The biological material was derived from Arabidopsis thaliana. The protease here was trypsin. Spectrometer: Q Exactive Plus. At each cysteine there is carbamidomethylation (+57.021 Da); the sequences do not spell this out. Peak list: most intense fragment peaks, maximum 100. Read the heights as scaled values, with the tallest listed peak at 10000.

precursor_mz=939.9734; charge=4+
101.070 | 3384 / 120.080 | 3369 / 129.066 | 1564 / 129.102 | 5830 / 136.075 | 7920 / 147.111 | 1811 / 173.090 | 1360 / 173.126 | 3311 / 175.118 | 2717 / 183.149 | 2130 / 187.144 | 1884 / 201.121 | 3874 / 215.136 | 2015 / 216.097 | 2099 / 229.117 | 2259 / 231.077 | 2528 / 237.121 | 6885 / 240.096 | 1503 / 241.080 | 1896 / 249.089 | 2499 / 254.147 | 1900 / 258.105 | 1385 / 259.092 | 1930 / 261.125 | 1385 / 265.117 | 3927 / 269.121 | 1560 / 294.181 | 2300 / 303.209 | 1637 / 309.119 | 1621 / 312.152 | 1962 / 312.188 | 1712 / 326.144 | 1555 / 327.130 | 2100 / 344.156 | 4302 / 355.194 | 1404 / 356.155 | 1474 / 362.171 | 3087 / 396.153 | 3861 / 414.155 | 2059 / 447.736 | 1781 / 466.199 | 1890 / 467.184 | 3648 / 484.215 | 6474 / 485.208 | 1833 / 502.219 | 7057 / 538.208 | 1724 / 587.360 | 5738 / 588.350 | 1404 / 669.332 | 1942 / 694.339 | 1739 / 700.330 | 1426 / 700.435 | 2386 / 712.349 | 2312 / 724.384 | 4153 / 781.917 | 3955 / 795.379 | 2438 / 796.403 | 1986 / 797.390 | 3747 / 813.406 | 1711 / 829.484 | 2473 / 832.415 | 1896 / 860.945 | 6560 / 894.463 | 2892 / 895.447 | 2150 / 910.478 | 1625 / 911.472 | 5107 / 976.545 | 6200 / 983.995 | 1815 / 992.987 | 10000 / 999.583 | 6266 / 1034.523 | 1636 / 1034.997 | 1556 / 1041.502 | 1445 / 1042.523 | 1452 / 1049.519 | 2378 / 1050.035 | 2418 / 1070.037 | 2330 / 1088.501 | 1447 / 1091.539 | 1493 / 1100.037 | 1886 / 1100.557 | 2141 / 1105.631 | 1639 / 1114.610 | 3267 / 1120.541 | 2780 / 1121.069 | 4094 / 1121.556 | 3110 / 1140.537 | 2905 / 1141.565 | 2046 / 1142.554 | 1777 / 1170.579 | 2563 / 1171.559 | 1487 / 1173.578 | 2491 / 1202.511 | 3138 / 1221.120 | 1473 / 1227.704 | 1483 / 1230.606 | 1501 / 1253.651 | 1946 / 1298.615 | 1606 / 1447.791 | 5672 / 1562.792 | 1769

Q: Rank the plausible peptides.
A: QSQSAPLTVEEQIM[Oxidation]TIYTGTN[Deamidated]GYLDGLEIGQVRK, probability 99%

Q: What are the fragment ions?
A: 992.987 = y18^2; 136.075 = imm Y; 502.219 = b5; 237.121 = int. YT-CO; 860.945 = y16^2; 484.215 = b5-H2O; 999.583 = y9; 129.102 = y1-H2O; 587.360 = y5; 1447.791 = y13; 911.472 = y17^2; 344.156 = b3; 724.384 = y13^2; 781.917 = y14^2; 265.117 = int. YT; 201.121 = int. TV; 101.070 = a1; 173.126 = int. TV-CO; 1114.610 = y10; 362.171 = int. IM[Oxidation]T; 894.463 = b9-H2O; 1170.579 = b11; 231.077 = int. M[Oxidation]T-H2O; 249.089 = int. M[Oxidation]T; 1173.578 = y21^2; 829.484 = y7; 795.379 = b8-H2O; 700.435 = y6; 1049.519 = y19^2; 712.349 = b7; 294.181 = y5^2; 229.117 = int. VE; 895.447 = b9-NH3; 327.130 = b3-NH3; 216.097 = b2; 414.155 = b4-NH3; 215.136 = int. LT; 259.092 = int. EE; 241.080 = int. EE-H2O; 832.415 = y15^2; 187.144 = int. LT-CO; 485.208 = b5-NH3; 983.995 = y18-H2O^2; 147.111 = y1; 1142.554 = a11; 1562.792 = y14; 694.339 = b7-H2O; 312.188 = int. PLT; 813.406 = b8; 303.209 = y2; 1298.615 = b12; 326.144 = b3-H2O; 240.096 = int. EQ-H2O; 1091.539 = y20-NH3^2; 1227.704 = y11; 1221.120 = y22-H2O^2; 1041.502 = b10; 258.105 = int. EQ; 261.125 = int. IM[Oxidation]

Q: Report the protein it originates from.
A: ATP synthase subunit alpha, chloroplastic (atpA, P56757), residues 423 to 456.

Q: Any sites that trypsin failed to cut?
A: The number of missed sites is 1: after R33.